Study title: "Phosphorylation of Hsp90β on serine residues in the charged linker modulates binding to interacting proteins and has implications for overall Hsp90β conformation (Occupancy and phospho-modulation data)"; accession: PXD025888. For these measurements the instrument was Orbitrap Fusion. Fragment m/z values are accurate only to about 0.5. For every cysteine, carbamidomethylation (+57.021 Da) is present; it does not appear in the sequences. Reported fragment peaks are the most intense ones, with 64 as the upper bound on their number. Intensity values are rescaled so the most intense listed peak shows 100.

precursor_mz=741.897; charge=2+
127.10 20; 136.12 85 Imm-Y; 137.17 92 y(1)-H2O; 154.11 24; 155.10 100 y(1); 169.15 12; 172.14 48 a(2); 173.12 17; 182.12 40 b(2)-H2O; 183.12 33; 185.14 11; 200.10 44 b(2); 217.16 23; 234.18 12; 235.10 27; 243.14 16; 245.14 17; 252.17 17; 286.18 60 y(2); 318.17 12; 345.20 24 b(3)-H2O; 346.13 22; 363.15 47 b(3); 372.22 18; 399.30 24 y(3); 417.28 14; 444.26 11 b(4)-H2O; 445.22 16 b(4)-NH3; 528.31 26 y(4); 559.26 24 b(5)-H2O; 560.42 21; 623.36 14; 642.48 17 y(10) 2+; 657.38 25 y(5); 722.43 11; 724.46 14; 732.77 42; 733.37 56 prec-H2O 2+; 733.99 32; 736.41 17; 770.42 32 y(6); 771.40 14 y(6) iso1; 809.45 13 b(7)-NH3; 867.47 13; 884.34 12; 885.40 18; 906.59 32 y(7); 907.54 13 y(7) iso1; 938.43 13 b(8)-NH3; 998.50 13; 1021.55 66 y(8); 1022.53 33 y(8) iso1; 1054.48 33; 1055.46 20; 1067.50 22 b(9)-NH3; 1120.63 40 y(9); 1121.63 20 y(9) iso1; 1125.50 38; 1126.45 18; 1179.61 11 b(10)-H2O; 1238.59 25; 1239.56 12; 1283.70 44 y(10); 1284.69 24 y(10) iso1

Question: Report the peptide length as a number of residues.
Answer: Residues: 12.

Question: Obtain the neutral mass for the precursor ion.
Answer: 1481.779 Da, calculated as (m/z − 1.00728) × 2.

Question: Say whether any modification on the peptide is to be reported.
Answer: Yes. What should be reported: a heavy SILAC label on K6 and a heavy SILAC label on K12.

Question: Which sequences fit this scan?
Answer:
  QAYVDK(+8)LEELMK(+8)	99%

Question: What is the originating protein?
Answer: Heat shock protein 105 kDa (HSPH1, Q92598), residues 686 to 697.